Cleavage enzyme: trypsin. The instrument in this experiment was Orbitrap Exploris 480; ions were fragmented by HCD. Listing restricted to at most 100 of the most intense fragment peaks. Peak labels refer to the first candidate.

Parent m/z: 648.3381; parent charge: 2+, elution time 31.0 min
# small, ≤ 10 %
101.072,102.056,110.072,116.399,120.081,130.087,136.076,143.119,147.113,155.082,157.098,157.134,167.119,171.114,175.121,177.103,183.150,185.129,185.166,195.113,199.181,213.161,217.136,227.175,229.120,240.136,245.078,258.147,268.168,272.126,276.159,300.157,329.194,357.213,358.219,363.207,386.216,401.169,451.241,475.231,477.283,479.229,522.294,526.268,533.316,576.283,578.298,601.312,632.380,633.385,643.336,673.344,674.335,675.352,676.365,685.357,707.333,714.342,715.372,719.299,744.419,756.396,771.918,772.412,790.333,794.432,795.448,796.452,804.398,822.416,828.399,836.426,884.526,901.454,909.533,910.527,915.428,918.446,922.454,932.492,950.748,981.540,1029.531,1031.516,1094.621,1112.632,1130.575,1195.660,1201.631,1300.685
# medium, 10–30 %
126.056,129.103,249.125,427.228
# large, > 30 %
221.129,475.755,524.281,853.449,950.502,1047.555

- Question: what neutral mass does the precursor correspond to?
  1294.662 Da, from (m/z − 1.00728) × 2.

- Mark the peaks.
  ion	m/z
y1	147.113
y2	276.159
y4	522.294
y5	685.357
y6	756.396
y7	853.449
y7++	427.228
y8	950.502
y8++	475.755
y9	1047.555
y9++	524.281
b2	249.125
y1-H2O	129.103
y1-NH3	130.087
y2-H2O	258.147
y3-H2O	357.213
y7-NH3	836.426
y8-H2O	932.492
a2	221.129
internal PP-CO	167.119
internal PP	195.113
internal VE	229.120
internal PPPA	363.207
internal PAYF	479.229
internal PPPAY	526.268
internal PPAYF	576.283
internal PAYFV	578.298
internal PPAYFV	675.352
immonium E	102.056
immonium F	120.081
immonium Y	136.076

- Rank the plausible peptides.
  TFPPPAYFVEK
Certainty: 0.99
Competing matches: nothing close

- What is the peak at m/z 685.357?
  At m/z 685.357: y5, corresponding to the last 5 residues (YFVEK), charge 1+.

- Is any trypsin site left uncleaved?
  No missed cleavages.

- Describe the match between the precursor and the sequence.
  Taking 648.3372 as the calculated m/z, the error equals +1.4 ppm.

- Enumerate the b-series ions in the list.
  b2.